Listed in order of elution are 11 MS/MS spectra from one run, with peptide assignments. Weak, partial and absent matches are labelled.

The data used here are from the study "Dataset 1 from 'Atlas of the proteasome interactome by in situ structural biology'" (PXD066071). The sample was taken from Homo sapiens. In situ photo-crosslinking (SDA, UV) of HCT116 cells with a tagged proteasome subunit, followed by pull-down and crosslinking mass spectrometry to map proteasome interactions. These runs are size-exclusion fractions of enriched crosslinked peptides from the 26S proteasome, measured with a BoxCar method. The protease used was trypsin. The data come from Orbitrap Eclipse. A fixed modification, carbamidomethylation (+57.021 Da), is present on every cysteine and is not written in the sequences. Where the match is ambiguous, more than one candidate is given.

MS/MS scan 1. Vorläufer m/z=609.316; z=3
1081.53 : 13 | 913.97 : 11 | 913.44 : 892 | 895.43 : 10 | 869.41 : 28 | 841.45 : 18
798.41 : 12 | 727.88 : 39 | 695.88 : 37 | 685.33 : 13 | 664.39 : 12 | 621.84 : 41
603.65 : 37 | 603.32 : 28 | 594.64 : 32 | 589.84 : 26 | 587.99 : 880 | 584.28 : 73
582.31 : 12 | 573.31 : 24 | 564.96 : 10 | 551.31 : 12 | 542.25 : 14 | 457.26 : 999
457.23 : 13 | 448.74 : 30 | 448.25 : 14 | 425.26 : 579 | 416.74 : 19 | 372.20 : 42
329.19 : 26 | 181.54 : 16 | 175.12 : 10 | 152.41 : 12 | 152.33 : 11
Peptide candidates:
1. TNRPDTLDPALM[Oxidation]RPGR (0.98)
Elemental formula: C75H128N26O25S
Bond coverage: 8 of 15
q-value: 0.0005
Source protein: 26S proteasome regulatory subunit 7 (PSMC2, P35998)
Observed mass: 1824.926 Da
Peptide ends: one end was not made by the enzyme
Annotated peaks:
y1	175.12
y3	329.19
b3	372.20
y8-64^2+	425.26
y8-17^2+	448.74
b8^2+	457.23
y8^2+	457.26
PDTLD internal	542.25
b5	584.28
precursor-64^3+	587.99
y11-64^2+	589.84
precursor-18^3+	603.32
precursor-17^3+	603.65
y11^2+	621.84
b6	685.33
y13-64^2+	695.88
y13^2+	727.88
b7	798.41
b8-18	895.43
b8	913.44
b10	1081.53

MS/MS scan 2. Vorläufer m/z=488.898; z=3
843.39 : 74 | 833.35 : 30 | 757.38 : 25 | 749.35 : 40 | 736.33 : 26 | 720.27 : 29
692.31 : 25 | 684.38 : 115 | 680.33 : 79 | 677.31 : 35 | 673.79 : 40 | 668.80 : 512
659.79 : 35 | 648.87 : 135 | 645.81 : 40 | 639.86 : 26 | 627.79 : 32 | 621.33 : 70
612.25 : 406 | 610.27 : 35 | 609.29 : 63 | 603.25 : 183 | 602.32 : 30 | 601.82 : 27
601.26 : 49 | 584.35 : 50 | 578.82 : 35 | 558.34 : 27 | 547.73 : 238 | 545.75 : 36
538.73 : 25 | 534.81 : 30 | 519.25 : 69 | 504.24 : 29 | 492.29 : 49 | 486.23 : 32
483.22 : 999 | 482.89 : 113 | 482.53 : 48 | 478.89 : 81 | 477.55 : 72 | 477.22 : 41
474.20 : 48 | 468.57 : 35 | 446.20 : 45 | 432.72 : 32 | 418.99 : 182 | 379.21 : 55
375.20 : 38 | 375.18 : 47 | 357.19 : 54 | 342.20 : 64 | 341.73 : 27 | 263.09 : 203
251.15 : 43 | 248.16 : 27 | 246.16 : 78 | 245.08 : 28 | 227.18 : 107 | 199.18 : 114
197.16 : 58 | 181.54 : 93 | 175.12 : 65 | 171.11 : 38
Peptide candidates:
1. KIEFPPPNEEAR and a calcium ion in place of two protons (+37.947 Da), position not fixed by the fragments (0.90)
Source protein: 26S proteasome regulatory subunit 8 (PSMC5, P62195)
Observed mass: 1463.672 Da
Annotated peaks:
y1	175.12
y2	246.16
y4-17^2+	263.09
y3-18	357.19
y3	375.20
y11^3+	446.20
y8^2+	474.20
precursor-18^3+	482.89
precursor-17^3+	483.22
y9-18^2+	538.73
b9^2+	545.75
y9^2+	547.73
b10-18^2+	601.26
y10-18^2+	603.25
b10^2+	610.27
y10^2+	612.25
y11-18^2+	659.79
y11^2+	668.80

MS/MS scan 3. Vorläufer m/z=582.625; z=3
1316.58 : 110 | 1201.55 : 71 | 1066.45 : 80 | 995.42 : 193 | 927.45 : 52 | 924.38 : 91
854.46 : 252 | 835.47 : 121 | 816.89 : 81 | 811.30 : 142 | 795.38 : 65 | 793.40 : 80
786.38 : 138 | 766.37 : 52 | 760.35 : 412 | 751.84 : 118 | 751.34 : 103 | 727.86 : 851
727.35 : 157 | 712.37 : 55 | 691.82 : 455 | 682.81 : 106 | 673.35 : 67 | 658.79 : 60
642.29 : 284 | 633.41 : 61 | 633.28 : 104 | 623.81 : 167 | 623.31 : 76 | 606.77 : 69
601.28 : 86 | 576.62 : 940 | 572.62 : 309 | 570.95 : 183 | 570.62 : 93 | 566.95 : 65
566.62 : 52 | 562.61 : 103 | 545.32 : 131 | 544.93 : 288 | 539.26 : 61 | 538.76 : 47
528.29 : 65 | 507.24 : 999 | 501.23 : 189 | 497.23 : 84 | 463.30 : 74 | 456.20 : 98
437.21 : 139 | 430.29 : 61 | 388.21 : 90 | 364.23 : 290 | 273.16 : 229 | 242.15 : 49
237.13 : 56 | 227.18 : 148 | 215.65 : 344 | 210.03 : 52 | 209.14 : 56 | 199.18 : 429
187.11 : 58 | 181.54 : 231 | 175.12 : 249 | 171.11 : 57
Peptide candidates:
1. LLHVAVSDVNDDVRR, carrying a calcium ion in place of two protons (+37.947 Da) at an undetermined site (0.90)
Source protein: 26S proteasome non-ATPase regulatory subunit 1 (PSMD1, Q99460)
Observed mass: 1744.853 Da
Annotated peaks:
VA internal	171.11
y1	175.12
VS internal	187.11
a2	199.18
HV-28 internal	209.14
y3^2+	215.65
b2	227.18
HV internal	237.13
y4^2+	273.16
b3	364.23
y3	430.29
b8^2+	437.21
b4	463.30
y13^3+	507.24
y4-17	528.29
y14^3+	544.93
y4	545.32
precursor-18^3+	576.62
b11^2+	601.28
y10^2+	606.77
y11-18^2+	633.28
b6	633.41
y11^2+	642.29
b12^2+	658.79
y12-18^2+	682.81
y12^2+	691.82
y13-18^2+	751.34
y13-17^2+	751.84
y13^2+	760.35
b14^2+	786.38
y14^2+	816.89
b11	1201.55
b12	1316.58

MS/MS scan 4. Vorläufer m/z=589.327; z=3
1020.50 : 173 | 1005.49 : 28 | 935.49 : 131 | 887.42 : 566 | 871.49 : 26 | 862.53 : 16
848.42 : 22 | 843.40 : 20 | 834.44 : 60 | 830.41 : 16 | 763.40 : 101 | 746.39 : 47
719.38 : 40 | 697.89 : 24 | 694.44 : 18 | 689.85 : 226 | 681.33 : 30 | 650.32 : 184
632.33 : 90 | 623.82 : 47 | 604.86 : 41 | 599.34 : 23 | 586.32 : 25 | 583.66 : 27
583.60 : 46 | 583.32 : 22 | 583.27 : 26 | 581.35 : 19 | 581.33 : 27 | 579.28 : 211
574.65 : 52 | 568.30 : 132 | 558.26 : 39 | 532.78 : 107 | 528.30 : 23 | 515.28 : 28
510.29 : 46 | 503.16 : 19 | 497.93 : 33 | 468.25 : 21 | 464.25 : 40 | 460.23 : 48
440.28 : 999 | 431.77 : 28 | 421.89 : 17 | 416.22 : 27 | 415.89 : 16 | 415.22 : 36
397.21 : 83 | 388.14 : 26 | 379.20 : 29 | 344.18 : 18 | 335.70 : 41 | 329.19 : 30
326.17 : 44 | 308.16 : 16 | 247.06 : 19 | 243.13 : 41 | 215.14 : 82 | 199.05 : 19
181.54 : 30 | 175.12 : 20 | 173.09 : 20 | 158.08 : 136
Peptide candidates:
1. TNRADTLDPALLRPGR (0.85)
Elemental formula: C74H128N26O24
Bond coverage: 5 of 15
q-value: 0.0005
Source protein: 26S proteasome regulatory subunit 6B (PSMC4, P43686)
Observed mass: 1764.959 Da
Peptide ends: one end was not made by the enzyme
Annotated peaks:
y1	175.12
TL internal	215.14
LDP internal	326.17
y3	329.19
LDPA internal	397.21
y8-17^2+	431.77
y8^2+	440.28
b5	558.26
y5-17	581.35
precursor-18^3+	583.32
precursor-17^3+	583.66
y11^2+	604.86
y6-17	694.44
y13^2+	697.89
y8-17	862.53
b8	887.42

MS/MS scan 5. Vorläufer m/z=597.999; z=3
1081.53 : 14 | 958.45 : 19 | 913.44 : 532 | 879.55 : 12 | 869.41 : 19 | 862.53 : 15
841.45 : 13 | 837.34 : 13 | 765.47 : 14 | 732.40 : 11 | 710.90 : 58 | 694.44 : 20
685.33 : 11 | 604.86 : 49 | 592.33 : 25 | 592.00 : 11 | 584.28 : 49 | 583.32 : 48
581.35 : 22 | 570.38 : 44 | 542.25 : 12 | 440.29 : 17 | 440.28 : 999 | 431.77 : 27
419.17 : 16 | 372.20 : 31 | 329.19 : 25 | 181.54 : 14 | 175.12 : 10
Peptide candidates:
1. TNRPDTLDPALLRPGR (0.90)
Elemental formula: C76H130N26O24
Bond coverage: 7 of 15
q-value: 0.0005
Source protein: 26S proteasome regulatory subunit 10B (PSMC6, P62333)
Observed mass: 1790.975 Da
Peptide ends: one end was not made by the enzyme
Annotated peaks:
y1	175.12
y3	329.19
b3	372.20
y8-17^2+	431.77
y8^2+	440.28
PDTLD internal	542.25
y5-17	581.35
b5	584.28
precursor-18^3+	592.00
precursor-17^3+	592.33
y11^2+	604.86
b6	685.33
y6-17	694.44
y13^2+	710.90
b13^2+	732.40
y7-17	765.47
y8-17	862.53
y8	879.55
b8	913.44
b10	1081.53

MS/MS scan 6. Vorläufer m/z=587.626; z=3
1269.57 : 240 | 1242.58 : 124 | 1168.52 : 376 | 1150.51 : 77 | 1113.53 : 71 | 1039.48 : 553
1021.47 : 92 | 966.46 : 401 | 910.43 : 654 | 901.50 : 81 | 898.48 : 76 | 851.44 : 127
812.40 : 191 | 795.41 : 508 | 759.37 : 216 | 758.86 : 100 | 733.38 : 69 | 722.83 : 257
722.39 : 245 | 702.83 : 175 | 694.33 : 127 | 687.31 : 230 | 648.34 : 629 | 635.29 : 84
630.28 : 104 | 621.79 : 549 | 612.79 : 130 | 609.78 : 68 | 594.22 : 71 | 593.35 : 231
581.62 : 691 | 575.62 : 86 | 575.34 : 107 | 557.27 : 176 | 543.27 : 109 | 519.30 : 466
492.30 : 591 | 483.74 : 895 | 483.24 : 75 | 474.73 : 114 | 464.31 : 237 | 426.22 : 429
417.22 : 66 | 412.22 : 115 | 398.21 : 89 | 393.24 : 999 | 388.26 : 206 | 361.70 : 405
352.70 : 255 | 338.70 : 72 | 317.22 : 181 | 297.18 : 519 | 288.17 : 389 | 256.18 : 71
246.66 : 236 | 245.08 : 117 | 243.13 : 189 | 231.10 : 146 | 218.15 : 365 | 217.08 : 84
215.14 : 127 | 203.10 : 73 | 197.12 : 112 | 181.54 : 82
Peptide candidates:
1. RVHVTQ[Deamidated]EDFEMAVAK (0.99)
Elemental formula: C76H121N21O25S
Bond coverage: 12 of 14
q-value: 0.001
Source protein: 26S proteasome regulatory subunit 8 (PSMC5, P62195)
Observed mass: 1759.856 Da
Annotated peaks:
b3^2+	197.12
TQ[Deamidated]-28 internal	203.10
ED-28 internal	217.08
y2	218.15
TQ[Deamidated] internal	231.10
ED internal	245.08
b4^2+	246.66
b2	256.18
b5-18^2+	288.17
b5^2+	297.18
y3	317.22
b6-18^2+	352.70
b6^2+	361.70
y4	388.26
b3	393.24
y7^2+	398.21
b7-18^2+	417.22
b7^2+	426.22
a4	464.31
b8-18^2+	474.73
b8^2+	483.74
b4	492.30
y5	519.30
b9^2+	557.27
b5-18	575.34
precursor-18^3+	581.62
b5	593.35
b10-18^2+	612.79
b10^2+	621.79
y11^2+	635.29
y6	648.34
b11^2+	687.31
b6	722.39
b12^2+	722.83
y7	795.41
b7	851.44
y8	910.43
b8	966.46
y9-18	1021.47
y9	1039.48
b9	1113.53
y10-18	1150.51
y10	1168.52
b10	1242.58
y11	1269.57

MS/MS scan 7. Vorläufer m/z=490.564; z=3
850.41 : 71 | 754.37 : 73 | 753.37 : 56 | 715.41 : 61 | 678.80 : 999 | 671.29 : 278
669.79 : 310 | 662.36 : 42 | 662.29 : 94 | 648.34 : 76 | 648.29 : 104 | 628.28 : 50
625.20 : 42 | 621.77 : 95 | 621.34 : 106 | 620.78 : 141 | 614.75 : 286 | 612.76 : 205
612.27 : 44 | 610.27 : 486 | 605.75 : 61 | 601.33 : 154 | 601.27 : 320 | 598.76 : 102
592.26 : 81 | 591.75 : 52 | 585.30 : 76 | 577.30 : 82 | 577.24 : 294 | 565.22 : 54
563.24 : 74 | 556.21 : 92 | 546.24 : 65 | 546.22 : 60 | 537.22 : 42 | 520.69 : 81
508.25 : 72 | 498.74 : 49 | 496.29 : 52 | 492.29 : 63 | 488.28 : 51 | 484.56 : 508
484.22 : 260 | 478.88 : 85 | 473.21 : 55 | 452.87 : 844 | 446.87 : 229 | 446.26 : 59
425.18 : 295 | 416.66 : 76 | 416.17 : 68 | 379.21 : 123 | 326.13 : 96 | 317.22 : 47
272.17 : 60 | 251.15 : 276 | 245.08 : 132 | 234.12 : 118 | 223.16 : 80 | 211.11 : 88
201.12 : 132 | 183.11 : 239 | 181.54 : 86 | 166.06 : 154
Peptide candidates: unidentified
Observed mass: 1468.670 Da

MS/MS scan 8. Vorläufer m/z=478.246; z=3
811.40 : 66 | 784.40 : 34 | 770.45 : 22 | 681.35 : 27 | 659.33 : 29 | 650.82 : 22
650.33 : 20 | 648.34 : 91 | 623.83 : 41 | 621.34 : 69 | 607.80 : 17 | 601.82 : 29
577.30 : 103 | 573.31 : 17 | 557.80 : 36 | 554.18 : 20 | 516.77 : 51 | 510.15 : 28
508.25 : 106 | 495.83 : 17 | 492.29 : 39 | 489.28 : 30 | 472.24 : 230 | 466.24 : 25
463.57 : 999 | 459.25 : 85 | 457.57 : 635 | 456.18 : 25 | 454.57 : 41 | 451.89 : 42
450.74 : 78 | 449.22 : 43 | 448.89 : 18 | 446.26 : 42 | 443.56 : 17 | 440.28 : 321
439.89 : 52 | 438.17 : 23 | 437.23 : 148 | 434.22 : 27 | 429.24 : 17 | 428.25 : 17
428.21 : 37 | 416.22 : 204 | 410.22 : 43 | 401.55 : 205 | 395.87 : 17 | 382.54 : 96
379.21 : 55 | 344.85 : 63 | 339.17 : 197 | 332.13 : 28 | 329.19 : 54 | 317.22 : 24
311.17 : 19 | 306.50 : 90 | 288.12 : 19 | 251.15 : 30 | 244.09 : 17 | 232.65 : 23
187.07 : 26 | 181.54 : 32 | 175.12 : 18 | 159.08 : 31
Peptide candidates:
1. ADTLDPALLRPGR with a calcium ion in place of two protons (+37.947 Da); the site is not settled (0.90)
Source protein: 26S proteasome regulatory subunit 6B (PSMC4, P43686)
Observed mass: 1431.716 Da
Annotated peaks:
a2	159.08
y1	175.12
b2	187.07
b3	288.12
y3	329.19
y10^3+	382.54
y11^3+	416.22
y8^2+	440.28
y12^3+	454.57
precursor-18^3+	472.24
y9-17^2+	508.25
y9^2+	516.77
b5	554.18
y10^2+	573.31
y11^2+	623.83
y12^2+	681.35
Looks chimeric with: IHQIEYAMEAVK, charge 3, m/z 477.91; its peaks: b2 251.15, y3 317.22, b3 379.21, y4 446.26, b4 492.29, y5 577.30, b5 621.34, y6 648.34, b6 784.40, y7 811.40

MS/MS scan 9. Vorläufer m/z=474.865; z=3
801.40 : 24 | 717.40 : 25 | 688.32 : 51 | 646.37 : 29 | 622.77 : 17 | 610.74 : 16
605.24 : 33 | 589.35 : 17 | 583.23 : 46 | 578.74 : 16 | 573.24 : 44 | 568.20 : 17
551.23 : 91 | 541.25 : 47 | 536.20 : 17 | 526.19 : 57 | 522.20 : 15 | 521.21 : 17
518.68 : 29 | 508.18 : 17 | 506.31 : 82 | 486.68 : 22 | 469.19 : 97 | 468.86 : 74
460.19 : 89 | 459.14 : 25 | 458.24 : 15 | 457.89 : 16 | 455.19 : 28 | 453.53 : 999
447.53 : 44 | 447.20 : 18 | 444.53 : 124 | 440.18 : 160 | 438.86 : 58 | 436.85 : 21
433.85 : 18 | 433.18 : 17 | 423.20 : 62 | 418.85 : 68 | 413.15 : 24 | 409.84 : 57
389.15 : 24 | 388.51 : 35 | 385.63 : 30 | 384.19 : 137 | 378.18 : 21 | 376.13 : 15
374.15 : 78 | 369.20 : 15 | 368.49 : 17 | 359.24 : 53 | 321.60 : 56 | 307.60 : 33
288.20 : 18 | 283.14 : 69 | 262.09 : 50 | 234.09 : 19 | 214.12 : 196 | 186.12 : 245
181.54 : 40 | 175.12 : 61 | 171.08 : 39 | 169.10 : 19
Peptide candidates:
1. NVCTEAGM[Oxidation]FAIR with a calcium ion in place of two protons (+37.947 Da) (unlocalised) (0.90)
Source protein: 26S proteasome regulatory subunit 10B (PSMC6, P62333)
Observed mass: 1421.573 Da
Annotated peaks:
y1	175.12
a2	186.12
b2	214.12
y2	288.20
y3	359.24
b3	374.15
y11^3+	436.85
precursor-64^3+	453.53
precursor-18^3+	468.86
precursor-17^3+	469.19
y4	506.31
y10-64^2+	573.24
y5-64	589.35
y10^2+	605.24
y6-64	646.37
y7-64	717.40

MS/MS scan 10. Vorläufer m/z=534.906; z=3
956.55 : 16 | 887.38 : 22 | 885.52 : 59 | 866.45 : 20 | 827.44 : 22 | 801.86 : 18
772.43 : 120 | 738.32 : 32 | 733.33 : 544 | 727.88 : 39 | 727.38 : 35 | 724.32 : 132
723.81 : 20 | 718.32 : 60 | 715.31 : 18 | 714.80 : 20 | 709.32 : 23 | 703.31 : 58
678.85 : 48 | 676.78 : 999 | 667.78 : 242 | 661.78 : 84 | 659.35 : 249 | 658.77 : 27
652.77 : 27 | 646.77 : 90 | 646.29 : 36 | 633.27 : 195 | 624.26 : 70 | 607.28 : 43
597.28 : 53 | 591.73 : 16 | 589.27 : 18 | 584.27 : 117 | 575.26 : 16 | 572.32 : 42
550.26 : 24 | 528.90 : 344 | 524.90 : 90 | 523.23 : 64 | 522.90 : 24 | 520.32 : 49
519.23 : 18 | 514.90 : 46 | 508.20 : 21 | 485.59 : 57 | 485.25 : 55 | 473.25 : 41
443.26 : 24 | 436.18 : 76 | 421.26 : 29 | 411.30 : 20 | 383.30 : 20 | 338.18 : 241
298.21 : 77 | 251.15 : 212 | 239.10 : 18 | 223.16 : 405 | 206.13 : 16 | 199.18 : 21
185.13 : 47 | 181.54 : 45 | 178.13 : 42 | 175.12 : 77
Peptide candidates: no confident match
Observed mass: 1601.696 Da

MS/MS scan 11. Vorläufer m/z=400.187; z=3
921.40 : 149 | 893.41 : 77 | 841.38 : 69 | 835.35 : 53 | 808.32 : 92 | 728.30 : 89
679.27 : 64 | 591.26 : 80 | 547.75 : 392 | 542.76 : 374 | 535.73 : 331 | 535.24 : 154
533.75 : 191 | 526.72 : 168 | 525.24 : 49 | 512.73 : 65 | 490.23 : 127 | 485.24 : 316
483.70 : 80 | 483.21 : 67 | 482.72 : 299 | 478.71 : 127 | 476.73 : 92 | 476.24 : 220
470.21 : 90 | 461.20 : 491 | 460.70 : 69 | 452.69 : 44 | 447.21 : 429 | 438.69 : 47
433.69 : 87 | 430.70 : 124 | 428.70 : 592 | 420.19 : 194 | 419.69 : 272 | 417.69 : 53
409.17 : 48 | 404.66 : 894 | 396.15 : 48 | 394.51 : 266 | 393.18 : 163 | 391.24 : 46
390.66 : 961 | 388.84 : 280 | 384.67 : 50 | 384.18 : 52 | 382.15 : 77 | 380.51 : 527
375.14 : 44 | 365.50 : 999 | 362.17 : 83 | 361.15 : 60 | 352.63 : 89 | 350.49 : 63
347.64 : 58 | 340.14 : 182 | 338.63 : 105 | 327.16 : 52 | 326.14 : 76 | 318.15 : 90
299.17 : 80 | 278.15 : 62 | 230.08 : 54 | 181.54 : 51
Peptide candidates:
1. NDIAINELMK plus a calcium ion in place of two protons (+37.947 Da), site not determined (0.90)
Source protein: 26S proteasome non-ATPase regulatory subunit 7 (PSMD7, P51665)
Observed mass: 1197.539 Da
Annotated peaks:
b2	230.08
y2	278.15
AIN internal	299.17
y9^3+	362.17
y6-18^2+	384.18
y6-17^2+	384.67
y3	391.24
y6^2+	393.18
precursor-17^3+	394.51
y7-18^2+	419.69
y7-17^2+	420.19
y7^2+	428.70
y8-18^2+	476.24
y8-17^2+	476.73
y8^2+	485.24
y9-18^2+	533.75
y9^2+	542.76
b7	808.32
a8	893.41
b8	921.40